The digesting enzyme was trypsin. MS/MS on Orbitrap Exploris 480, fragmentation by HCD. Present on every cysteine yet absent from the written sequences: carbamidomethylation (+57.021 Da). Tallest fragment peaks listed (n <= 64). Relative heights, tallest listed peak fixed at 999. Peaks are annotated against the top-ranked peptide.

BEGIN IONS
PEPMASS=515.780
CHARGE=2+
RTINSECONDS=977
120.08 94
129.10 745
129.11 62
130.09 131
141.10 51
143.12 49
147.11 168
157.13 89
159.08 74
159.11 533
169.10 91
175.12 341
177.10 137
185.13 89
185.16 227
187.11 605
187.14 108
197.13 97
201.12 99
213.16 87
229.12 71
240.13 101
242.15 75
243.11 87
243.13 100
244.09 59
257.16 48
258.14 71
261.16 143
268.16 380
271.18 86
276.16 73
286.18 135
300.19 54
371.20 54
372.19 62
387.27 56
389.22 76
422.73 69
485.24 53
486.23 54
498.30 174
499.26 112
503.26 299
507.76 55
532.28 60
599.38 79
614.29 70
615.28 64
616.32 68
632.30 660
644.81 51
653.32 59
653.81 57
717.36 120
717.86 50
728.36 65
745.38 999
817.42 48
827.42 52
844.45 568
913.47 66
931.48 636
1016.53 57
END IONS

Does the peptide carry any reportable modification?
No, none to report.

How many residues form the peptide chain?
9 residues long.

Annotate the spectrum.
147.11 is y1 +K | 261.16 is y2 +N | 389.22 is y3 +Q | 503.26 is y4 +N | 632.30 is y5 +E | 745.38 is y6 +L | 844.45 is y7 +V | 422.73 is y7 2+ | 931.48 is y8 +S | 187.11 is b2 +VS | 286.18 is b3 +V | 129.10 is y1-H2O | 130.09 is y1-NH3 | 371.20 is y3-H2O | 372.19 is y3-NH3 | 485.24 is y4-H2O | 486.23 is y4-NH3 | 614.29 is y5-H2O | 615.28 is y5-NH3 | 728.36 is y6-NH3 | 827.42 is y7-NH3 | 913.47 is y8-H2O | 169.10 is b2-H2O | 268.16 is b3-H2O | 159.11 is a2 | 185.16 is VL-CO internal | 213.16 is VL internal | 243.11 is NQ internal | 243.13 is LE internal | 244.09 is EN internal | 300.19 is SVL internal

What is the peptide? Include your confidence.
VSVLENQNK
Confidence in the match: 0.99
Other possibilities: none found

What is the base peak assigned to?
m/z 745.38 is identified as y6, representing the last 6 residues (LENQNK), charge 1+.